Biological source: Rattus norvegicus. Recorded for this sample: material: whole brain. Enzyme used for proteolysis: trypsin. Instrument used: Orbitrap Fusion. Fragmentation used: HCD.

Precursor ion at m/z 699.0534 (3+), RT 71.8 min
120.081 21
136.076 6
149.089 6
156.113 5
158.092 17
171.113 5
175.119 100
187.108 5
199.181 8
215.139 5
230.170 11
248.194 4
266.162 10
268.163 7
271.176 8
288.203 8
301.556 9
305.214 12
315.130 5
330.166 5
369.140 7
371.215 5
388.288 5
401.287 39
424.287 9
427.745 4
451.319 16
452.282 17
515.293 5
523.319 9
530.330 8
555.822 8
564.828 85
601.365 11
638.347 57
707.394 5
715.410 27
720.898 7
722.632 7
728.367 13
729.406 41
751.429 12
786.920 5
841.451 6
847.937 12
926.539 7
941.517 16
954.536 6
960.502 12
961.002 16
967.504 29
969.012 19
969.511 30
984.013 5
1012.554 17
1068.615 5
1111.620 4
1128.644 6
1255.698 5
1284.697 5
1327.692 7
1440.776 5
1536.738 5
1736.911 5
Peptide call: [TMTpro]-FADLTDVASRNAELLR, probability 99%
Modifications: a TMTpro tag on the N-terminus
Molecular formula: C85[13C]7H152N24[15N]2O29
Error: -0.5 ppm
Matched intensity: 71%
Protein match: Glial fibrillary acidic protein (Gfap, P47819)
Residues: 259-274
Organism: Rattus norvegicus
Neutral mass: 2094.138 Da
Order not fixed by the main ion series: T5-D6, A8-R10
Marked peaks: immonium F = 120.081, y1-NH3 = 158.092, internal VA = 171.113, y1 = 175.119, internal LT = 215.139, y2-NH3 = 271.176, y2 = 288.203, cleaved tag = 305.214, internal NAE = 315.130, internal DLT = 330.166, y3 = 401.287, a1 = 424.287, y7-NH3++ = 427.745, b1 = 452.282, y9++ = 515.293, b2 = 523.319, y4 = 530.330, y10-H2O++ = 555.822, y10++ = 564.828, y5 = 601.365, b3 = 638.347, y6 = 715.410, y13-NH3++ = 720.898, y13++ = 729.406, b4 = 751.429, y14++ = 786.920, b13++ = 847.937, y8-NH3 = 941.517, b6 = 967.504, y9-NH3 = 1012.554, y10-NH3 = 1111.620, y10 = 1128.644, y12-NH3 = 1327.692, y13-NH3 = 1440.776